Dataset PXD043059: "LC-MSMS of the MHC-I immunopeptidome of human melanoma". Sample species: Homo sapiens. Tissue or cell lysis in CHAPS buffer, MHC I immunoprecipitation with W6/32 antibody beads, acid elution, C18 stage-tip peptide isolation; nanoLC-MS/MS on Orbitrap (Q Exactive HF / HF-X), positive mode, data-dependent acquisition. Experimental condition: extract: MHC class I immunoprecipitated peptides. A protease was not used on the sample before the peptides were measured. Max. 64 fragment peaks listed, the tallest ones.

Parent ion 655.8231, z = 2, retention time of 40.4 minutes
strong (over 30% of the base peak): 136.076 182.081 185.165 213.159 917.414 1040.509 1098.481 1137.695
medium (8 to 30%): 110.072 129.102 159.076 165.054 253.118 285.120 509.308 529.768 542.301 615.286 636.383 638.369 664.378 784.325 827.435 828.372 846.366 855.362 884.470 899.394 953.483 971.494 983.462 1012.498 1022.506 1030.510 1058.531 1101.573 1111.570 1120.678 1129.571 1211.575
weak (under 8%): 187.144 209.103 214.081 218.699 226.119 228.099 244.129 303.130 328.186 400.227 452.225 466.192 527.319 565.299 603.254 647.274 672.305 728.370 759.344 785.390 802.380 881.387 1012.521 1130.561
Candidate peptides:
1. VLDKAHYGSSAY: 99%
Precursor mass error: +1.1 ppm | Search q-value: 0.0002 | Taxon: Homo sapiens | Measured neutral mass: 1309.632 Da
What each peak is:
110.07 → H immonium
136.08 → Y immonium
159.08 → internal-SA
182.08 → y1
185.17 → a2
209.10 → internal-AH
213.16 → b2
244.13 → internal-DK
253.12 → y2
303.13 → internal-GSSA
328.19 → b3
452.23 → internal-DKAH
466.19 → y5-18
509.31 → b5-18
527.32 → b5
529.77 → b10^2
636.38 → a6
647.27 → y6
664.38 → b6
784.33 → y7
827.44 → b7
855.36 → y8
884.47 → b8
953.48 → b9-18
971.49 → b9
983.46 → y9
1040.51 → b10-18
1058.53 → b10
1098.48 → y10
1101.57 → a11
1111.57 → b11-18
1129.57 → b11
1211.58 → y11